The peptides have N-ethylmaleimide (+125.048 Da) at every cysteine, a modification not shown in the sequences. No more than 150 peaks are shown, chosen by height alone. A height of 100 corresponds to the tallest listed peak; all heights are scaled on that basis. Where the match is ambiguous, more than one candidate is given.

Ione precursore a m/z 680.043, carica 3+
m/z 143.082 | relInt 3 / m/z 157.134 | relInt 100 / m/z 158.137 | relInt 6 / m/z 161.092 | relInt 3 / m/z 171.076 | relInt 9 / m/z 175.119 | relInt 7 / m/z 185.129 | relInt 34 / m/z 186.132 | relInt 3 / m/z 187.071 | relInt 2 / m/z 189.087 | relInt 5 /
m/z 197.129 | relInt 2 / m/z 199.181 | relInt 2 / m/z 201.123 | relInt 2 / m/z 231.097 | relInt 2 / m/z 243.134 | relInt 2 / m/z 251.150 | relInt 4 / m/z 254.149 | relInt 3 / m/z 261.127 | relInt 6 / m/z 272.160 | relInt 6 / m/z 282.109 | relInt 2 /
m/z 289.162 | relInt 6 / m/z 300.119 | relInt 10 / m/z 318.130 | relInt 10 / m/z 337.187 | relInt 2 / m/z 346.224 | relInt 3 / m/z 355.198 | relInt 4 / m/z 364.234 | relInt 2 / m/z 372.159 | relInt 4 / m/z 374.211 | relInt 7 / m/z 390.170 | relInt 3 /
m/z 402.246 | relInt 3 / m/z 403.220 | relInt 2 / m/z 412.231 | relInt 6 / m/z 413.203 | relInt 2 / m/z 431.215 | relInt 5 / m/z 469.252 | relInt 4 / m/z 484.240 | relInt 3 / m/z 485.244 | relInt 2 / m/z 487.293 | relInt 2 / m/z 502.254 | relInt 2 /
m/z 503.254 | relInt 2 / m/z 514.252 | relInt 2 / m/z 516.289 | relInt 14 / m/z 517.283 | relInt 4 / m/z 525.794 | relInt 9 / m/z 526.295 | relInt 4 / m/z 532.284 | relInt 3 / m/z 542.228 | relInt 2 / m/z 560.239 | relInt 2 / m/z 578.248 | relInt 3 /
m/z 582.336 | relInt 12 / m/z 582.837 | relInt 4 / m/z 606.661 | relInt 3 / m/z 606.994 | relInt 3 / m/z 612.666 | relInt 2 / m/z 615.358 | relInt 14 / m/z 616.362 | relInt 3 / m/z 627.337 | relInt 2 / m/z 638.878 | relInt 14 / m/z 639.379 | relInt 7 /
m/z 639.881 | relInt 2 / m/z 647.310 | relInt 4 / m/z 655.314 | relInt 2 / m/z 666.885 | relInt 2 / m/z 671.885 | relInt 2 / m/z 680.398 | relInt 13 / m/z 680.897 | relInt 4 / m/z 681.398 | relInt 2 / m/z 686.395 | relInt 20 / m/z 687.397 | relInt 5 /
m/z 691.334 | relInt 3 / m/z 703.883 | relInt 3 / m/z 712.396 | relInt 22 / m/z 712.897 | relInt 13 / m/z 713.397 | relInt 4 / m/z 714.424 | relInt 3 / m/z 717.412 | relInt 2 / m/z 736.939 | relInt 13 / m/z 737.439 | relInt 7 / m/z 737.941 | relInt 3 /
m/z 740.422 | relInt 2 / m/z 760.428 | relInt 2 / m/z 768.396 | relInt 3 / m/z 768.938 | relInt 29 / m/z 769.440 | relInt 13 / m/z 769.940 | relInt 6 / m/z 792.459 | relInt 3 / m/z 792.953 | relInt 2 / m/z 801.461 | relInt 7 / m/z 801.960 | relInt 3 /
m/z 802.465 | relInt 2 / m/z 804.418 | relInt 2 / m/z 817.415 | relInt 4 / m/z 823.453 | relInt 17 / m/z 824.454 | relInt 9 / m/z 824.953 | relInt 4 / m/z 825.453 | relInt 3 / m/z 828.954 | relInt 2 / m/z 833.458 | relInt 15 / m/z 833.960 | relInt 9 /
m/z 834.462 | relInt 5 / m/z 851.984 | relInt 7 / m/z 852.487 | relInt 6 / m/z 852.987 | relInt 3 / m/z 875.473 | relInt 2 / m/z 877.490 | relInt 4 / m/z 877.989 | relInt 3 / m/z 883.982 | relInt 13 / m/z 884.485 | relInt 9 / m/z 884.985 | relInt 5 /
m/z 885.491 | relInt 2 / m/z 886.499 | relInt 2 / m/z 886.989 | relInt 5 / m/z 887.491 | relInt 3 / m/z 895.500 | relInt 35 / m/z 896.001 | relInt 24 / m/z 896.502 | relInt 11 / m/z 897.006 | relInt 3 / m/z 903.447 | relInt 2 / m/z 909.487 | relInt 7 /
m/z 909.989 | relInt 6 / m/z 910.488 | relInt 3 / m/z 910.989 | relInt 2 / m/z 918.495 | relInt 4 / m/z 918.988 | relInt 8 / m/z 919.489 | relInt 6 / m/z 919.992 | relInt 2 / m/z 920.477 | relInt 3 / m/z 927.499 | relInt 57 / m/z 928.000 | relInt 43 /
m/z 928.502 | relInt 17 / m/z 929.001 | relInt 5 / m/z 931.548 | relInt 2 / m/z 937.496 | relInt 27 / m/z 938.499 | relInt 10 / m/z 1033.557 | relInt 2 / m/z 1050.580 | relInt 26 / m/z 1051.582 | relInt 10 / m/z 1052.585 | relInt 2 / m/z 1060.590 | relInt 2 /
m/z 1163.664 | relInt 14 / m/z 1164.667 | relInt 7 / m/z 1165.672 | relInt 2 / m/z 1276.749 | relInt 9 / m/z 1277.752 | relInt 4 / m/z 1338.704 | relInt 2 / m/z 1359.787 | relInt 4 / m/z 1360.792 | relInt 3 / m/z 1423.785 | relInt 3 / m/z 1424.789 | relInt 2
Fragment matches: [(157.134, "a2"), (158.137, "a2 iso1"), (161.092, "int(ST-CO)"), (171.076, "int(ST-H2O)"), (175.119, "y1"), (185.129, "b2"), (186.132, "b2 iso1"), (189.087, "int(ST)"), (201.123, "int(IS)"), (231.097, "int(TE)"), (243.134, "int(EI)"), (254.149, "b3-H2O"), (261.127, "int(IM[Oxidation])"), (272.160, "b3"), (289.162, "y2"), (300.119, "int(STE-H2O)"), (318.130, "int(STE)"), (355.198, "b4-H2O"), (372.159, "int(EIM[Oxidation]-H2O)"), (374.211, "int(IM[Oxidation]L)"), (390.170, "int(EIM[Oxidation])"), (402.246, "y3"), (412.231, "y7²⁺"), (431.215, "int(ISTE)"), (469.252, "y8²⁺"), (484.240, "b5-H2O"), (487.293, "int(IM[Oxidation]LL)"), (502.254, "b5"), (503.254, "int(EIM[Oxidation]L)"), (516.289, "y4"), (517.283, "y9-NH3²⁺"), (525.794, "y9²⁺"), (526.295, "y9²⁺ iso1"), (582.336, "y10²⁺"), (582.837, "y10²⁺ iso1"), (615.358, "y5"), (616.362, "y5 iso1"), (638.878, "y11²⁺"), (639.379, "y11²⁺ iso1"), (639.881, "y11²⁺ iso2"), (686.395, "y6"), (687.397, "y6 iso1"), (736.939, "y13-CH4SO²⁺"), (737.439, "y13-CH4SO²⁺ iso1"), (737.941, "y13-CH4SO²⁺ iso2"), (760.428, "y13-NH3²⁺"), (768.938, "y13²⁺"), (769.440, "y13²⁺ iso1"), (769.940, "y13²⁺ iso2"), (801.461, "y14-CH4SO²⁺"), (801.960, "y14-CH4SO²⁺ iso1"), (802.465, "y14-CH4SO²⁺ iso2"), (823.453, "y7"), (824.454, "y7 iso1"), (825.453, "y7 iso2"), (833.458, "y14²⁺"), (833.960, "y14²⁺ iso1"), (834.462, "y14²⁺ iso2"), (851.984, "y15-CH4SO²⁺"), (852.487, "y15-CH4SO²⁺ iso1"), (852.987, "y15-CH4SO²⁺ iso2"), (883.982, "y15²⁺"), (884.485, "y15²⁺ iso1"), (884.985, "y15²⁺ iso2"), (885.491, "y15²⁺ iso3"), (895.500, "y16-CH4SO²⁺"), (896.001, "y16-CH4SO²⁺ iso1"), (896.502, "y16-CH4SO²⁺ iso2"), (897.006, "y16-CH4SO²⁺ iso3"), (918.495, "y16-H2O²⁺"), (918.988, "y16-NH3²⁺"), (919.489, "y16-NH3²⁺ iso1"), (919.992, "y16-NH3²⁺ iso2"), (920.477, "y8-NH3"), (927.499, "y16²⁺"), (928.000, "y16²⁺ iso1"), (928.502, "y16²⁺ iso2"), (929.001, "y16²⁺ iso3"), (937.496, "y8"), (938.499, "y8 iso1"), (1033.557, "y9-NH3"), (1050.580, "y9"), (1051.582, "y9 iso1"), (1052.585, "y9 iso2"), (1163.664, "y10"), (1164.667, "y10 iso1"), (1165.672, "y10 iso2"), (1276.749, "y11"), (1277.752, "y11 iso1"), (1359.787, "y12-CH4SO"), (1360.792, "y12-CH4SO iso1")]
First choice: AISTEIM[Oxidation]LLLNHAVNINR
Chance of being right: 0.99
Lower-ranked matches: -
Modified residues: oxidation on M7 | Calculated mass: 2037.1041 Da | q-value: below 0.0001 | Species: Drosophila melanogaster | Order taken from the database: A1-I2, I6-M7

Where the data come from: Derived from Drosophila melanogaster. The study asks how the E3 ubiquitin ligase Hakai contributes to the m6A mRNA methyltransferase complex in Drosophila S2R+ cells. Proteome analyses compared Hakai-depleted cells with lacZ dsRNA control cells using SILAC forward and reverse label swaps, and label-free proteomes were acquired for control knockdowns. The sample: strain: S2R+; material: cells; genotype: control knockdown (lacZ dsRNA). Proteolysis was carried out with trypsin. For these measurements the instrument was Q Exactive Plus and fragmentation was done by HCD.